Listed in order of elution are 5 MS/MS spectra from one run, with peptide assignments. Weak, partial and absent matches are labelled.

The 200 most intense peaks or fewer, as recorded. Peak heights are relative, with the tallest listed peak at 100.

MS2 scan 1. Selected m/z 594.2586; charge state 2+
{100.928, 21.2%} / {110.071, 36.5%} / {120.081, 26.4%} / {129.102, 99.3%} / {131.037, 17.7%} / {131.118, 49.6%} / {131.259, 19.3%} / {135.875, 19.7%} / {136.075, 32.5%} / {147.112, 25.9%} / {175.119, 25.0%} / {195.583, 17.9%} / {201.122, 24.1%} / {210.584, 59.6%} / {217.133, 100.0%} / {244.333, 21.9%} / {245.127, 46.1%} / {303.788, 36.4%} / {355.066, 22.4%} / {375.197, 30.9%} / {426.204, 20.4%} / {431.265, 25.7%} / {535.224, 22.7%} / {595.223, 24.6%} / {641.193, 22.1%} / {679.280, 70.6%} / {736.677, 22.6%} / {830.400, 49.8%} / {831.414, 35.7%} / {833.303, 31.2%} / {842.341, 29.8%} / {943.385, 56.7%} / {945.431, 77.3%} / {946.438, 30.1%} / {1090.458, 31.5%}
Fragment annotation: nothing assigned
What it could be: no peptide assigned

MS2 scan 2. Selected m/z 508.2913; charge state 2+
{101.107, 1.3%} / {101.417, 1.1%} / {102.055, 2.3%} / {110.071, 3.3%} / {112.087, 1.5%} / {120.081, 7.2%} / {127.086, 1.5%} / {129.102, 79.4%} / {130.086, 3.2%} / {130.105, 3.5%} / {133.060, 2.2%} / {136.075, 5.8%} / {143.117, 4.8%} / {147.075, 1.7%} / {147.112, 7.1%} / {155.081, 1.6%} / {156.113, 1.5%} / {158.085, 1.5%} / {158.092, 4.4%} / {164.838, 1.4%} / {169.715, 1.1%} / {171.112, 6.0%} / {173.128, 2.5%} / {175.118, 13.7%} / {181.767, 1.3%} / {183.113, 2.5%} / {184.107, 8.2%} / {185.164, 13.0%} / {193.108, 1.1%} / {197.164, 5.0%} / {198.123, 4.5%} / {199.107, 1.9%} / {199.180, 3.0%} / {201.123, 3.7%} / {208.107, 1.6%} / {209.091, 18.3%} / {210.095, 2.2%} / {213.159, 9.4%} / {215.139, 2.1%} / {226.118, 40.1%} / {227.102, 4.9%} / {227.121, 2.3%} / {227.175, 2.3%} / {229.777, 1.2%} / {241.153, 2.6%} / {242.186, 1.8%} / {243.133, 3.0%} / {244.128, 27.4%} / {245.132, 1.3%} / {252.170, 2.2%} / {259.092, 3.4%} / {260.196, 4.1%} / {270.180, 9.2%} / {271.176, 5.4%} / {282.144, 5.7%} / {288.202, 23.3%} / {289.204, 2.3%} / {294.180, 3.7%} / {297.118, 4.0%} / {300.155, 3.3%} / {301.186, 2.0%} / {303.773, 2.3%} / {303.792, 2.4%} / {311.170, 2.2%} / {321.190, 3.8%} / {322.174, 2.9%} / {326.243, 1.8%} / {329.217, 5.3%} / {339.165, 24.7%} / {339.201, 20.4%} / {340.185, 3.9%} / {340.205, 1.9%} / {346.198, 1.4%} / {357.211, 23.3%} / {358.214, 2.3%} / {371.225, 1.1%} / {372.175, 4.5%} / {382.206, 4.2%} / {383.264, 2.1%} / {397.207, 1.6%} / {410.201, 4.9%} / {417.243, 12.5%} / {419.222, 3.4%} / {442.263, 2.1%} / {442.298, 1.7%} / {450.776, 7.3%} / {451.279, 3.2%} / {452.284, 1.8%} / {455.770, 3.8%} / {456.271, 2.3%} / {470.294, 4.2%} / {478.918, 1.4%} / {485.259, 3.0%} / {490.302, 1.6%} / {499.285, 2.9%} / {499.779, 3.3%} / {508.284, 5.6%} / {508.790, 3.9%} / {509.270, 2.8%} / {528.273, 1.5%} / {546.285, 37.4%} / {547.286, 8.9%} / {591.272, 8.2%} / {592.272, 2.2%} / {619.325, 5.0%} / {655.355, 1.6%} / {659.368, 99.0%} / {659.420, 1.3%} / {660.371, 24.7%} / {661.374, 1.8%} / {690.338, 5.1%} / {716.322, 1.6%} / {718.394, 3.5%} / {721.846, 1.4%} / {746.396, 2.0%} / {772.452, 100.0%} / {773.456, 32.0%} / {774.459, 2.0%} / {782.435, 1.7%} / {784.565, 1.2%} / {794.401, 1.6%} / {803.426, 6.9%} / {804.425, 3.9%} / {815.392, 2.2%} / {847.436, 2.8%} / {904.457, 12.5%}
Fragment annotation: y1 +R = 175.118, y2 +L = 288.202, y3 +E = 417.243, y4 +E = 546.285, y5 +I = 659.368, y6 +L = 772.452, y7^2 +K = 450.776, b2 +DK = 244.128, b3 +L = 357.211, b4 +I = 470.294, y1-17 = 158.092, y2-17 = 271.176, y4-18 = 528.273, y7-17^2 = 442.263, b2-18 = 226.118, b2-17 = 227.102, b3-18 = 339.201, b3-17 = 340.185, a3 = 329.217, a4 = 442.298, parent-18^2 = 499.285, parent-17^2 = 499.779, int(LI-28) = 199.180, int(IE-28) = 215.139, int(LI) = 227.175, int(KL) = 242.186, int(IE) = 243.133, int(EE) = 259.092, int(IEE) = 372.175, int(LIEE) = 485.259, imm(K) = 101.107, imm(E) = 102.055, imm(R-17) = 112.087, b2-18 13C = 227.121, b2 13C = 245.132, y2 13C = 289.204, b3-18 13C = 340.205, b3 13C = 358.214, y7^2 13C = 451.279, y4 13C = 547.286, y5 13C = 660.371, y5 13C2 = 661.374, y6 13C = 773.456, y6 13C2 = 774.459
What it could be:
* DKLIEELR - confident
Precursor error: -2.9 ppm

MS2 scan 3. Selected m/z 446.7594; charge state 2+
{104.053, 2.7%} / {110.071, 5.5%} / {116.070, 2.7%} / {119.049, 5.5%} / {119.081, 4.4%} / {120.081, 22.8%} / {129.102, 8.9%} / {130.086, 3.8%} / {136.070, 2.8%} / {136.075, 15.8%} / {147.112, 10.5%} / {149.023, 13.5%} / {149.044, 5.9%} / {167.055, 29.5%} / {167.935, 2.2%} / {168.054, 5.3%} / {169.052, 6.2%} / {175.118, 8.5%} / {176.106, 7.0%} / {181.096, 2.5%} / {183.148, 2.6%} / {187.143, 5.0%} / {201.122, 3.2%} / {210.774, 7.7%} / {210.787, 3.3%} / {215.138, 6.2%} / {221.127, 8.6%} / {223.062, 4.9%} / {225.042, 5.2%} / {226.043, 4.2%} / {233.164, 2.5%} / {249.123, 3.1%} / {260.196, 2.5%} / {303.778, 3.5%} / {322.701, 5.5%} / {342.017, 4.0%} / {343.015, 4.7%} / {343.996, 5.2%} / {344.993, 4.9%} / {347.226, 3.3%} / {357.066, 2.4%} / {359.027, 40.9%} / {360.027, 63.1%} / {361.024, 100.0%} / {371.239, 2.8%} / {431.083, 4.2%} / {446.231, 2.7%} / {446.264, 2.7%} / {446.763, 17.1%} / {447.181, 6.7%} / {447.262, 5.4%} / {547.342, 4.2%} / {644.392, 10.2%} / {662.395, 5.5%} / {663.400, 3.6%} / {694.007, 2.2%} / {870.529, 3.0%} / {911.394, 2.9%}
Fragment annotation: y1 +K = 147.112, y2 +L = 260.196, y3 +S = 347.226, y5 +SI = 547.342, y6 +P = 644.392, y6^2 = 322.701, b2 +FT = 249.123, y1-18 = 129.102, y1-17 = 130.086, a2 = 221.127, imm(F) = 120.081
What it could be:
* FTPSISLK - leaning

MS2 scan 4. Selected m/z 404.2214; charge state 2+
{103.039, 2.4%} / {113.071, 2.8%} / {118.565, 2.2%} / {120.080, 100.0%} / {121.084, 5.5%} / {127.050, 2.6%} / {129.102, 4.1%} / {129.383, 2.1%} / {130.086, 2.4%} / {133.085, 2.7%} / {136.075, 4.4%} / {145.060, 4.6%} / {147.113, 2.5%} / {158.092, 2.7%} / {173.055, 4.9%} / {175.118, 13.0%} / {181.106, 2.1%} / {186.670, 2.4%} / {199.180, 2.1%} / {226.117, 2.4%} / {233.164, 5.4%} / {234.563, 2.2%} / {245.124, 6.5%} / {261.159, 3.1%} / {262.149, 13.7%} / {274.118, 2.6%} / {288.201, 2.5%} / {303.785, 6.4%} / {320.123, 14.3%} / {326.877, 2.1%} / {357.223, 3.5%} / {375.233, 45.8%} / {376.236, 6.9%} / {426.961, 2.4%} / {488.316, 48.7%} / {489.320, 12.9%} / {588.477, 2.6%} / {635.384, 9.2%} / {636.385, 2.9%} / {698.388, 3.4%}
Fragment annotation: y1 +R = 175.118, y2 +L = 288.201, y3 +S = 375.233, y4 +I = 488.316, y5 +F = 635.384, b2 +GD = 173.055, b3 +F = 320.123, y1-17 = 158.092, y3-18 = 357.223, a2 = 145.060, int(FI-28) = 233.164, int(FI) = 261.159, imm(F) = 120.080, imm(F) 13C = 121.084, y3 13C = 376.236, y4 13C = 489.320, y5 13C = 636.385
What it could be:
* GDFISLR - fairly confident
Precursor error: -0.5 ppm

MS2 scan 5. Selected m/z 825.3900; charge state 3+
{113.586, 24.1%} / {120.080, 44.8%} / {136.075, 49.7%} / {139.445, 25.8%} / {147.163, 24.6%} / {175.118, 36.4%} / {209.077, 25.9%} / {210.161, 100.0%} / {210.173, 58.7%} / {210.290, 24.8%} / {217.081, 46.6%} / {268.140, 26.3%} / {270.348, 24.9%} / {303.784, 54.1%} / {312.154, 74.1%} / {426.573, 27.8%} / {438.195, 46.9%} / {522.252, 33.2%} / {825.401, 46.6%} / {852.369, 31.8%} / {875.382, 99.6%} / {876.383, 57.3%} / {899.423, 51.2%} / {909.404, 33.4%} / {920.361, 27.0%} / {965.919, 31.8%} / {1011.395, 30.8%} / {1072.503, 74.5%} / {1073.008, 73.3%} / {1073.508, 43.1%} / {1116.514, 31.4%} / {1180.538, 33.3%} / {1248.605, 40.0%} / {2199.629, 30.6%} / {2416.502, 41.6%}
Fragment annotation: nothing assigned
What it could be: unidentified

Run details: The specimen is from Actinia fragacea. enzyme=trypsin. These are HCD spectra acquired on Q Exactive HF.